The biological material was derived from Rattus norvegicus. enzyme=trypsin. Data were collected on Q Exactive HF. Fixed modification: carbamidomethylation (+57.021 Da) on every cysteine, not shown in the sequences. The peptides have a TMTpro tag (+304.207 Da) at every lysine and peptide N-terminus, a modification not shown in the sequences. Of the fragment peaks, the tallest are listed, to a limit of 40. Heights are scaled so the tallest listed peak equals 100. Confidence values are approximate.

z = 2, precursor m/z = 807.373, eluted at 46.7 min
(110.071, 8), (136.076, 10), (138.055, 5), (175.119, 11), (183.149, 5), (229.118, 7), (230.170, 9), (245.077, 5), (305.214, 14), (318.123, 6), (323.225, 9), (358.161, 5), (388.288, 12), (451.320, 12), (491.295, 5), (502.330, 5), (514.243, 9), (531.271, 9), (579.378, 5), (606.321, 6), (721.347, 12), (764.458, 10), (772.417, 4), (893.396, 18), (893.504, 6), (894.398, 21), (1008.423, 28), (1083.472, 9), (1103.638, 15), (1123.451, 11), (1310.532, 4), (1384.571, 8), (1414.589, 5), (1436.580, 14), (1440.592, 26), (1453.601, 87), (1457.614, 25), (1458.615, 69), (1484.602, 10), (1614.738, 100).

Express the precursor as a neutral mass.
Evaluating 2 × (m/z − 1.00728) gives 1612.731 Da.

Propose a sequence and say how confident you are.
* WDDTTCPVCR, 99%

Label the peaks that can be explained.
175.119 -> y1; 305.214 -> cleaved tag; 318.123 -> y2-NH3; 491.295 -> b1; 514.243 -> y4-NH3; 531.271 -> y4; 606.321 -> b2; 721.347 -> b3; 893.396 -> y7; 1008.423 -> y8; 1083.472 -> b6; 1123.451 -> y9

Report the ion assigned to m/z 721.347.
At m/z 721.347 the ion is b3, which denotes the first 3 residues (WDD), charge 1+.

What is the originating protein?
BRCA1-associated protein (Brap, A6J1D1), residues 294 to 303.